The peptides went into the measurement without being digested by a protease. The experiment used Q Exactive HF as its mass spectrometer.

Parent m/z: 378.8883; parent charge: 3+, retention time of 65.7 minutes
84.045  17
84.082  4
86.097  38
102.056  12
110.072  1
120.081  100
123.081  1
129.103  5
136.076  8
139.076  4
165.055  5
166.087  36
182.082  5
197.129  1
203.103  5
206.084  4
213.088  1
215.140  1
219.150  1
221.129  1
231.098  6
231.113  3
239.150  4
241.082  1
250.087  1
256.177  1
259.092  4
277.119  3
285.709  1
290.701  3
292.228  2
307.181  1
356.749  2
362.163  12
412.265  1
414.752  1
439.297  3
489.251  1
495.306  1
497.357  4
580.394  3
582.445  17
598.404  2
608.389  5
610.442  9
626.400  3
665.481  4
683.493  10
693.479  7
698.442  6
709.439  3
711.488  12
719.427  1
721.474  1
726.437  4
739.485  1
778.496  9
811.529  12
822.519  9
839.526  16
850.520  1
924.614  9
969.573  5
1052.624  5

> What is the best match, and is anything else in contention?
VRKLITEEF (high, 99%)

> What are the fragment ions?
120.08 [immonium F] | 86.10 [immonium L/I] | 166.09 [y1+] | 582.45 [a5+] | 84.05 [immonium E-H2O] | 711.49 [b6+] | 102.06 [immonium E] | 683.49 [a6+] | 610.44 [b5+] | 822.52 [b7-H2O+] | 693.48 [b6-H2O+] | 231.10 [internal TE] | 969.57 [b8+] | 203.10 [internal TE-CO] | 497.36 [b4+] | 84.08 [immonium K-NH3] | 239.15 [b2-NH3+] | 259.09 [internal EE] | 277.12 [y2-H2O+] | 213.09 [internal TE-H2O] | 197.13 [internal IT-H2O] | 215.14 [internal IT] | 256.18 [b2+] | 241.08 [internal EE-H2O]

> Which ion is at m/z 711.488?
The signal at m/z 711.488 is annotated b6+: the first 6 residues (VRKLIT), charge 1+.

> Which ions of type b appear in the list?
b2, b4, b5, b6 and b8.

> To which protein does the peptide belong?
Necdin (NDN, Q99608), residues 231 to 239.

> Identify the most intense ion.
m/z 120.081 represents immonium F, namely the immonium ion of phenylalanine.